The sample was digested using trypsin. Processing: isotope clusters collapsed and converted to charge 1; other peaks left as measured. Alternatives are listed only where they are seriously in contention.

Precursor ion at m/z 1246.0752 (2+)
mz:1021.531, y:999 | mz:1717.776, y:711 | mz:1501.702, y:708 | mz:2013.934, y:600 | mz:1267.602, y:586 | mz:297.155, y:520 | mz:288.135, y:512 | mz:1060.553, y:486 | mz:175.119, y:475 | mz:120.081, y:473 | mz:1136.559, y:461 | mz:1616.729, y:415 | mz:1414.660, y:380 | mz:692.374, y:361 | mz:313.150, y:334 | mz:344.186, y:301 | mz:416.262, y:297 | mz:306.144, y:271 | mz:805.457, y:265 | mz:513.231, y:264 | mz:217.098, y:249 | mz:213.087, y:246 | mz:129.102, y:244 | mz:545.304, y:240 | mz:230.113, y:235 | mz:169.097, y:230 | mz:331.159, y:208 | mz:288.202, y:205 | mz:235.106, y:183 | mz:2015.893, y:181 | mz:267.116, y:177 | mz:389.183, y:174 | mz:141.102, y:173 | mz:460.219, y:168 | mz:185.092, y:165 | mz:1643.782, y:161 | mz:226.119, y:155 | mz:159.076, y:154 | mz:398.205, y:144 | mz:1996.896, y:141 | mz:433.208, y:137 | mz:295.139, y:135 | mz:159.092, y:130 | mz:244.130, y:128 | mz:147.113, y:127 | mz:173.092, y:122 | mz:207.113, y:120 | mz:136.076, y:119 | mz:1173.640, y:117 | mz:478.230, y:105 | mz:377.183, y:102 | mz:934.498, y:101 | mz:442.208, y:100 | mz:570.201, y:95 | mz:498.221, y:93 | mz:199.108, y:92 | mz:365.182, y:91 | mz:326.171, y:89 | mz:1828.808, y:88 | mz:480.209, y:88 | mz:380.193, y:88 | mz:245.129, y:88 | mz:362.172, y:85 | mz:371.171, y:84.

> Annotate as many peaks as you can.
120.08 -> F immonium, 141.10 -> internal PA-CO, 159.08 -> internal SA, 169.10 -> internal PA, 173.09 -> internal AT, 175.12 -> y1, 199.11 -> internal TP, 207.11 -> a2, 217.10 -> b2-H2O, 226.12 -> internal AAT-H2O, 230.11 -> internal QT, 235.11 -> b2, 244.13 -> internal AAT, 288.14 -> b3-H2O, 288.20 -> y2, 297.16 -> internal PAQ, 306.14 -> b3, 331.16 -> internal SAAT, 377.18 -> b4, 398.21 -> internal TPAQ, 416.26 -> y3, 460.22 -> b5-H2O, 478.23 -> b5, 513.23 -> internal PAQTD, 545.30 -> y4, 692.37 -> y5, 805.46 -> y6, 934.50 -> y7, 1021.53 -> y8, 1136.56 -> y9, 1267.60 -> y10, 1414.66 -> y11, 1501.70 -> y12, 1616.73 -> y13, 1717.78 -> y14, 1828.81 -> y15-NH3, 1996.90 -> y17-NH3, 2013.93 -> y17

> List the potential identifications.
FSAATPAQTDSFMDSELFEQIR
Conf.: 0.99

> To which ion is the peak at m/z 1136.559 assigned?
m/z 1136.559: y9, the last 9 residues (DSELFEQIR), charge 1+.

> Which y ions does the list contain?
y1, y2, y3, y4, y5, y6, y7, y8, y9, y10, y11, y12, y13, y14 and y17.

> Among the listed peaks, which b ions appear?
b2, b3, b4 and b5.

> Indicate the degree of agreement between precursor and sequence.
Theoretical m/z 1246.0759; mass error -0.6 ppm.